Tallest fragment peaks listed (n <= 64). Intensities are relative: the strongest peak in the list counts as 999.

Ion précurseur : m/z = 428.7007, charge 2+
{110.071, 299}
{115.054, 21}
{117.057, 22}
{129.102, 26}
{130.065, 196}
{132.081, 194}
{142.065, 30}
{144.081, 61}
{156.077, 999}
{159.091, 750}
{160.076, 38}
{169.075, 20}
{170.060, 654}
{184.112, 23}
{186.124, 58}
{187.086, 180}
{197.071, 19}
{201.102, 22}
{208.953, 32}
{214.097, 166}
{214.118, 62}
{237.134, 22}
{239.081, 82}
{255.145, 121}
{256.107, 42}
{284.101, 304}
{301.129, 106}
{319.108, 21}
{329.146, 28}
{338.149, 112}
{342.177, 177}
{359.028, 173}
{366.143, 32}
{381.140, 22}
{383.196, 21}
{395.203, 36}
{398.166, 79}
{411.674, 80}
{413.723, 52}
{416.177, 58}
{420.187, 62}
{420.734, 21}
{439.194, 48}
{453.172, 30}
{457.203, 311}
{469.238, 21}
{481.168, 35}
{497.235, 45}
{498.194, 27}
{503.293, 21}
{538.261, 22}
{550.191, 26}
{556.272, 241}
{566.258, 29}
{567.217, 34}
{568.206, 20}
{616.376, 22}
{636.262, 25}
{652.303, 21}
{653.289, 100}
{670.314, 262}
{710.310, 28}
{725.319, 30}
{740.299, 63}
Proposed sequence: WNVDSVH
Certainty: 0.99
Modified residues: none
Chemical formula: C38H53N11O12
Monoisotopic mass: 855.3875 Da
Mass error: -0.8 ppm
Intensity explained: 58%
Bond coverage: 6 of 6
Organism: Homo sapiens
Measured neutral mass: 855.387 Da
Order not shown by the fragments: none
Fragment matches:
{110.071, 299} imm. H
{115.054, 21} ?
{117.057, 22} ?
{129.102, 26} ?
{130.065, 196} ?
{132.081, 194} ?
{142.065, 30} ?
{144.081, 61} ?
{156.077, 999} y1
{159.091, 750} imm. W
{160.076, 38} ?
{169.075, 20} ?
{170.060, 654} ?
{184.112, 23} ?
{186.124, 58} int NV-28
{187.086, 180} ?
{197.071, 19} ?
{201.102, 22} ?
{208.953, 32} ?
{214.097, 166} ?
{214.118, 62} int NV
{237.134, 22} y2-18
{239.081, 82} ?
{255.145, 121} y2
{256.107, 42} ?
{284.101, 304} b2-17
{301.129, 106} b2
{319.108, 21} ?
{329.146, 28} int NVD
{338.149, 112} ?
{342.177, 177} y3
{359.028, 173} ?
{366.143, 32} ?
{381.140, 22} ?
{383.196, 21} ?
{395.203, 36} ?
{398.166, 79} ?
{411.674, 80} ?
{413.723, 52} ?
{416.177, 58} int NVDS
{420.187, 62} precursor-17(2+)
{420.734, 21} ?
{439.194, 48} y4-18
{453.172, 30} ?
{457.203, 311} y4
{469.238, 21} ?
{481.168, 35} ?
{497.235, 45} ?
{498.194, 27} b4-17
{503.293, 21} ?
{538.261, 22} y5-18
{550.191, 26} ?
{556.272, 241} y5
{566.258, 29} ?
{567.217, 34} ?
{568.206, 20} ?
{616.376, 22} ?
{636.262, 25} ?
{652.303, 21} y6-18
{653.289, 100} y6-17
{670.314, 262} y6
{710.310, 28} ?
{725.319, 30} ?
{740.299, 63} ?

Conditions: Organism: Homo sapiens. Fragmentation mode: HCD.